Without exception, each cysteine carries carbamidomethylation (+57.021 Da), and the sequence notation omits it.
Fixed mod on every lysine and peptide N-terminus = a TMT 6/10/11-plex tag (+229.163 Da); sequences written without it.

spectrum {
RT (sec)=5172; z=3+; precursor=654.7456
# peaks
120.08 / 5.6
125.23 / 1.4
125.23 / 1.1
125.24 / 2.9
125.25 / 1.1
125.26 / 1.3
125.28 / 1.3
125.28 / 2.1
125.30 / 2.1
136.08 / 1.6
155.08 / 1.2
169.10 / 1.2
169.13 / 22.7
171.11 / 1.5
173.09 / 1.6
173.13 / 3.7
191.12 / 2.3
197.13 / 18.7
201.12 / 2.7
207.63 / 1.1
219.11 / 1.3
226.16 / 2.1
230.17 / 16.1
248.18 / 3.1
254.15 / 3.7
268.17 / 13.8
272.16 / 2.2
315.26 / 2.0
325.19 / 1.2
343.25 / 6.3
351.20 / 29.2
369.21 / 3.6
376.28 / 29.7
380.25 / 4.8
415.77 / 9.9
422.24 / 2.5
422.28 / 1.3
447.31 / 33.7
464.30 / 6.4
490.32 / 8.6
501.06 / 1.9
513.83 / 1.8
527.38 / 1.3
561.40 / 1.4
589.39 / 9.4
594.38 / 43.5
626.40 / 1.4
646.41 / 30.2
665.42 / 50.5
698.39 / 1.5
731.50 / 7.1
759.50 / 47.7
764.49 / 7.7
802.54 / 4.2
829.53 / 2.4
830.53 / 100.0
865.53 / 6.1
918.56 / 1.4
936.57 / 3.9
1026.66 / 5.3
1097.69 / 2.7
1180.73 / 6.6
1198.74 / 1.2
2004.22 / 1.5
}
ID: LFVGLAPVATVAFAK
Probability correct: 99%
Modifications: only the fixed ones | Monoisotopic mass: 1961.2120 Da | Mass error: +1.5 ppm | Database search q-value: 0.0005
What each peak is: Imm-F 120.08, int AT-18 155.08, int AP 169.10, int PV-28 169.13, int GL 171.11, int AT 173.09, int TV-28 173.13, int AF-28 191.12, int PV 197.13, int TV 201.12, int AF 219.11, intact tag 230.17, int VAT-18 254.15, int APV 268.17, int VAT 272.16, a(1) 315.26, b(1) 343.25, int PVAT 369.21, y(1) 376.28, y(2) 447.31, b(2) 490.32, a(3) 561.40, b(3) 589.39, y(3) 594.38, b(4) 646.41, y(4) 665.42, a(5) 731.50, b(5) 759.50, y(5) 764.49, a(6) 802.54, b(6) 830.53, y(6) 865.53, y(7)-18 918.56, y(7) 936.57, b(8) 1026.66, b(9) 1097.69, b(10)-18 1180.73, b(10) 1198.74

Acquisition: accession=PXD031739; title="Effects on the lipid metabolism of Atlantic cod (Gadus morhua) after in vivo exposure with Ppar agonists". Sample species: Gadus morhua. Experimental condition: material: liver. Proteolytic enzyme: trypsin. Precursors were fragmented using HCD; instrument: Q Exactive.